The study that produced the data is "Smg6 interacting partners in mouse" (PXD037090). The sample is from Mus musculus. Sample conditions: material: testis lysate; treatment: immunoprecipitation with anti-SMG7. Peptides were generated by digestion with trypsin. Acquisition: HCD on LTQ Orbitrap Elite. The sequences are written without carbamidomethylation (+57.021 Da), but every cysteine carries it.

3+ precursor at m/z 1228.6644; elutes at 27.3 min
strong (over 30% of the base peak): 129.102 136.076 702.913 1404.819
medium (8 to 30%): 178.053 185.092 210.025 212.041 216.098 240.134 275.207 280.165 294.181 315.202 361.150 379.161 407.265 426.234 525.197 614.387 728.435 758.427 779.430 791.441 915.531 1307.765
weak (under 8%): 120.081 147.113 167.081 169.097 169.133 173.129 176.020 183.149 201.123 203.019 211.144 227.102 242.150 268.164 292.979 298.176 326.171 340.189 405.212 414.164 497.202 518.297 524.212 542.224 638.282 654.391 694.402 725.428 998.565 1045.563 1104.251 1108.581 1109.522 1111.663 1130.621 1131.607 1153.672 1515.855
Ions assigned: 147.113 (y(1)+), 275.207 (y(2)+), 614.387 (y(5)+), 998.565 (y(8)+), 1307.765 (y(11)+), 654.391 (y(11)++), 1404.819 (y(12)+), 702.913 (y(12)++), 915.531 (y(16)++), 216.098 (b(2)+), 379.161 (b(3)+), 542.224 (b(4)+), 129.102 (y(1)-H2O+), 694.402 (y(12)-NH3++), 1515.855 (y(13)-NH3+), 758.427 (y(13)-NH3++), 361.150 (b(3)-H2O+), 524.212 (b(4)-H2O+), 525.197 (b(4)-NH3+), 638.282 (b(5)-NH3+), 167.081 (int PS-H2O), 173.129 (int SL-CO), 183.149 (int PI-CO), 185.092 (int PS), 201.123 (int SL), 211.144 (int PI), 227.102 (int EP), 242.150 (int LQ), 280.165 (int PSL-H2O), 294.181 (int PPV), 298.176 (int PSL), 326.171 (int DPI), 340.189 (int PLE), 405.212 (int YLQ), 407.265 (int PPVI), 414.164 (int SYY), 426.234 (int PSLQ), 518.297 (int KLFE), 728.435 (int PIKLFE), 120.081 (Imm-F), 136.076 (Imm-Y)
Proposed peptides:
1. QSYYLQTQDPIKLFEPSLQPPVIQQQPLEKK | 90%
Theoretical neutral mass: 3682.9610 Da
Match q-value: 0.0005
Source protein: Nonsense-mediated mRNA decay factor SMG7 (Smg7, Q5RJH6)
Location: 769-799
Measured neutral mass: 3682.971 Da